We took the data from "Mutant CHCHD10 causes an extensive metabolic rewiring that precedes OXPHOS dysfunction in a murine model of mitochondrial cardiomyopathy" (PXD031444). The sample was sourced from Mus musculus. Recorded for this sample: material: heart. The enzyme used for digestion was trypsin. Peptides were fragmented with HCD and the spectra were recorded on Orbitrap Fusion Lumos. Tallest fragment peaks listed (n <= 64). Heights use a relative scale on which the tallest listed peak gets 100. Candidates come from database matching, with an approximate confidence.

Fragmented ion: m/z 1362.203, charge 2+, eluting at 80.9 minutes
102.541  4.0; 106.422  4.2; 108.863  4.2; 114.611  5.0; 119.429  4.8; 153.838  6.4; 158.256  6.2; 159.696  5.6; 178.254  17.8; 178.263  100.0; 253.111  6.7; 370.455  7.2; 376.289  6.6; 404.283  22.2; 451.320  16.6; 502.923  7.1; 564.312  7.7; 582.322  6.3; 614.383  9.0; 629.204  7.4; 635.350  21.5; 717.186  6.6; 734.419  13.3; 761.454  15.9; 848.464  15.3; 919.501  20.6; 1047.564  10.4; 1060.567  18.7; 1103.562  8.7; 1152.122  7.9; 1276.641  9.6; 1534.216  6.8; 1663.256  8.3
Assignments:
y1 +K[+304.2071]	451.320
y2 +Y	614.383
y3 +F	761.454
y6 +PSD	1060.567
y8 +SE	1276.641
b1 +[+304.2071]-V	404.283
b2 +C[+57.0215]	564.312
b3 +A	635.350
b4 +V	734.419
b5 +N	848.464
b6 +A	919.501
b8 +AG	1047.564
a1	376.289
Possible identities:
* [+304.2071]-VC[+57.0215]AVNAAGVGPFSEPSDFYK[+304.2071], probability 0.99
Modifications: a TMTpro tag on the N-terminus, carbamidomethylation on C2 and a TMTpro tag on K20 | Molecular formula: C111[13C]14H189N25[15N]4O36S | Monoisotopic mass: 2722.3922 Da | Explained intensity: 45% | Bond coverage: 12 of 19 | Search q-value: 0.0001 | From protein: Titin (Ttn, A2ASS6) | Organism: Mus musculus | Neutral mass: 2722.391 Da